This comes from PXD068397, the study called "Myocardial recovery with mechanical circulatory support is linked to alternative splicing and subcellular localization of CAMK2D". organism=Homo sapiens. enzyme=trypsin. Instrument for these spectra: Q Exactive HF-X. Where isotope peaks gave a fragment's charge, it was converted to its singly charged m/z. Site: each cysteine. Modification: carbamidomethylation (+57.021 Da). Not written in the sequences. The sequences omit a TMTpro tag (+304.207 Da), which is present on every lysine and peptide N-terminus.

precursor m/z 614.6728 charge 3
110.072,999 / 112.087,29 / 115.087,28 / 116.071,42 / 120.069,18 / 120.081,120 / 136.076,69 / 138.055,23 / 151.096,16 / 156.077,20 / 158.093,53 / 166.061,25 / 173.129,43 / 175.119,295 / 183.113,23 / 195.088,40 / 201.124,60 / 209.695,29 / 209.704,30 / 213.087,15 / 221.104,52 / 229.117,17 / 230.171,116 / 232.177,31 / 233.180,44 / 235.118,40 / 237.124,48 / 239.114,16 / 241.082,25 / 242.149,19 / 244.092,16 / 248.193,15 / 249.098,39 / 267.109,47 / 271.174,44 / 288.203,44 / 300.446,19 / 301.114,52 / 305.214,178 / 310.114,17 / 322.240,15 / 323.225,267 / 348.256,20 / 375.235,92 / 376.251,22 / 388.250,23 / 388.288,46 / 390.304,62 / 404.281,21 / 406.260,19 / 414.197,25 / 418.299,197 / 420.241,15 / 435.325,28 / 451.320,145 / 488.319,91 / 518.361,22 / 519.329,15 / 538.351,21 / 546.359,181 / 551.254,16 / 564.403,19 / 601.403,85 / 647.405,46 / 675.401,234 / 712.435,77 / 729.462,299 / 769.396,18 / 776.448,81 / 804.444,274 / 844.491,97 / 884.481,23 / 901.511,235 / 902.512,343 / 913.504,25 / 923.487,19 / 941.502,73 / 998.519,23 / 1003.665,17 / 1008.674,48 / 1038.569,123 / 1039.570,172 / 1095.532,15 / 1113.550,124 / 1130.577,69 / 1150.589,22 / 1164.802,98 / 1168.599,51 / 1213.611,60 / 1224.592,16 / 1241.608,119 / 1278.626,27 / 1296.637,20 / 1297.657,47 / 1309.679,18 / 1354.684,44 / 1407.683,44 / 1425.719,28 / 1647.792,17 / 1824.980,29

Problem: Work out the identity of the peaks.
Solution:
175.119  y1 +R
288.203  y2 +I
375.235  y3 +S
488.319  y4 +L
601.403  y5 +L
729.462  y6 +Q
844.491  y7 +D
901.511  y8 +G
1038.569  y9 +H
418.299  b1 +L
546.359  b2 +Q
675.401  b3 +E
804.444  b4 +E
941.502  b5 +H
998.519  b6 +G
1113.550  b7 +D
1241.608  b8 +Q
1354.684  b9 +L
158.093  y1-17
271.174  y2-17
712.435  y6-17
884.481  y8-17
1150.589  y10-17
1407.683  y12-17
923.487  b5-18
1095.532  b7-18
1224.592  b8-17
769.396  b11-17^2+
390.304  a1
518.361  a2
647.405  a3
776.448  a4
913.504  a5
1213.611  a8
173.129  internal-LS-28
183.113  internal-LS-18
195.088  internal-HG
201.124  internal-LS
239.114  internal-EH-28
242.149  internal-QL
244.092  internal-DQ
249.098  internal-EH-18
267.109  internal-EH
301.114  internal-GDQ
310.114  internal-HGD
414.197  internal-GDQL
110.072  Imm-H
112.087  Imm-R-17
305.214  tag ion

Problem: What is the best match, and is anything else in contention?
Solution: LQEEHGDQLLSIR [firm]

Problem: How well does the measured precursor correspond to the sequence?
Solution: We calculate m/z 614.6729, so the error is -0.1 ppm.